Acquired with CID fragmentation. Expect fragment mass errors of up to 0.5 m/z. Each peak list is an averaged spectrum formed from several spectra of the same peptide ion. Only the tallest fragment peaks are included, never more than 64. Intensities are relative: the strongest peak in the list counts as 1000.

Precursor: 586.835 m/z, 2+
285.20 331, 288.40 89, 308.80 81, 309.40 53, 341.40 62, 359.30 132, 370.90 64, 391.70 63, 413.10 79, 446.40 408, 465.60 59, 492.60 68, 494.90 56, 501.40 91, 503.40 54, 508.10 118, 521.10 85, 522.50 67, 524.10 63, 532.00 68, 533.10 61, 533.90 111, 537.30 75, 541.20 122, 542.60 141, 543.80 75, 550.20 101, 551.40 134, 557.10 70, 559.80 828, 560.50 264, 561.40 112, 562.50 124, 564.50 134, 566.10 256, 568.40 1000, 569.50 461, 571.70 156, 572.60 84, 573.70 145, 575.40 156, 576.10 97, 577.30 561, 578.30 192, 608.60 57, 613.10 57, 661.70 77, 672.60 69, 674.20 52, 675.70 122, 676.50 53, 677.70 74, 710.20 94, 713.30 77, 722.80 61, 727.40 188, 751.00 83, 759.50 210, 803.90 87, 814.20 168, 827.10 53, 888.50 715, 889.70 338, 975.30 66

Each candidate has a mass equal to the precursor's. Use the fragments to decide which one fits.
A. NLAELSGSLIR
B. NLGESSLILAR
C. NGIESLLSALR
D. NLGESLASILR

Candidate C, NGIESLLSALR.

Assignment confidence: almost certain
Fragment ions: b3 (285.20), y3 (359.30), y4 (446.40), y9 2+ or b5 (501.40), y6 (672.60), b7 (727.40), y7 (759.50), y8 (888.50)